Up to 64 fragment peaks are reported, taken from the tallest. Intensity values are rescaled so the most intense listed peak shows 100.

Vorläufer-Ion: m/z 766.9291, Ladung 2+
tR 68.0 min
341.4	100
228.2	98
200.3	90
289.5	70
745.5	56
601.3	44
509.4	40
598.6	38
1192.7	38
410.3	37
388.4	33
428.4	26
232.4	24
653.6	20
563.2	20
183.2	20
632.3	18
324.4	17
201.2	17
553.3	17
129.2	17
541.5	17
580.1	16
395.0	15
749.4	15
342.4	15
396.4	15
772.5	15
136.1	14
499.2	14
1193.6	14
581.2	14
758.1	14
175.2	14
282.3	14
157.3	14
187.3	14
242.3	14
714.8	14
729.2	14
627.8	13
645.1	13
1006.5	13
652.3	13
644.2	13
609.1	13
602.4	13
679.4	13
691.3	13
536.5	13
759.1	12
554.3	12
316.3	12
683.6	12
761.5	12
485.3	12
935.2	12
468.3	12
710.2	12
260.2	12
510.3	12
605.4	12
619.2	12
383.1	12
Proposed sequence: NLLSVAYK[Carbamyl]NVVGGR (confidence 0.85)
PTMs: carbamylation on K8
Molecular formula: C67H113N21O20
Calculated monoisotopic mass: 1531.8471 Da
Error: -2.2 ppm
Matched intensity: 58%
Cleavages seen: 12 of 13
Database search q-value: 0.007
Observed mass: 1531.844 Da
Order not fixed by the main ion series: N9-V10
Identified fragments:
* 175.2 = y1
* 232.4 = y2
* 289.5 = y3
* 388.4 = y4
* 601.3 = y6
* 772.5 = y7
* 1006.5 = y9
* 1192.7 = y11
* 653.6 = y12 2+
* 710.2 = y13 2+
* 228.2 = b2
* 341.4 = b3
* 428.4 = b4
* 598.6 = b6
* 761.5 = b7
* 157.3 = y1-H2O
* 324.4 = b3-NH3
* 410.3 = b4-H2O
* 509.4 = b5-H2O
* 200.3 = a2
* 758.1 = parent-H2O 2+
* 136.1 = Y immonium
* 510.3 = b5-H2O isotope
* 602.4 = y6 isotope
* 1193.6 = y11 isotope

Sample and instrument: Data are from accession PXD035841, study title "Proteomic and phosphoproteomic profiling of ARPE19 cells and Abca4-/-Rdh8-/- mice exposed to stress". The study covers Homo sapiens and Mus musculus. Recorded for this sample: genotype: Abca4-/-Rdh8-/- double knockout; material: retina. Proteins were cut into peptides with trypsin. Spectra were recorded on Orbitrap Fusion Lumos using HCD fragmentation. Fragment tolerance: 0.5 m/z.